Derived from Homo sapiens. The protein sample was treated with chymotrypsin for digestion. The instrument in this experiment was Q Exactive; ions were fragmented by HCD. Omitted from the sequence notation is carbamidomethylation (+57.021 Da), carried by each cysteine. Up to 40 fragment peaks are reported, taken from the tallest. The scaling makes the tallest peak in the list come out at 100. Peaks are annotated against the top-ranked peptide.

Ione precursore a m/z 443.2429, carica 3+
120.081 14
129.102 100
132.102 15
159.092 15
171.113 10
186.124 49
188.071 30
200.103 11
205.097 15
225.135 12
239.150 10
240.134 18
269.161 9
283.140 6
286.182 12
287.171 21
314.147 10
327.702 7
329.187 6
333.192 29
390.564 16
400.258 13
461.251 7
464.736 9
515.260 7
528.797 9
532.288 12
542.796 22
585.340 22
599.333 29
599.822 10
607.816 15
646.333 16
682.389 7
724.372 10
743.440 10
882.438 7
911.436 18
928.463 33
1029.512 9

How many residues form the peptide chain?
12 amino acid residues.

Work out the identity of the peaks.
y1 at 205.097 | y2 at 333.192 | y3 at 461.251 | y4 at 532.288 | y5 at 646.333 | y8 at 928.463 | y8^2+ at 464.736 | y9 at 1029.512 | y9^2+ at 515.260 | y11^2+ at 607.816 | b2 at 171.113 | b4 at 400.258 | b7 at 682.389 | y8-17 at 911.436 | GKT-18 internal at 269.161 | PGQ internal at 283.140 | GKT internal at 287.171 | QNA internal at 314.147 | Imm-W at 159.092

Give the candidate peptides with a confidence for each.
LGKTPGQNAQKW (99%)

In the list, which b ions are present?
b2, b4 and b7.

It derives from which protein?
Eukaryotic translation initiation factor 4 gamma 2 (EIF4G2, P78344), residues 39 to 50.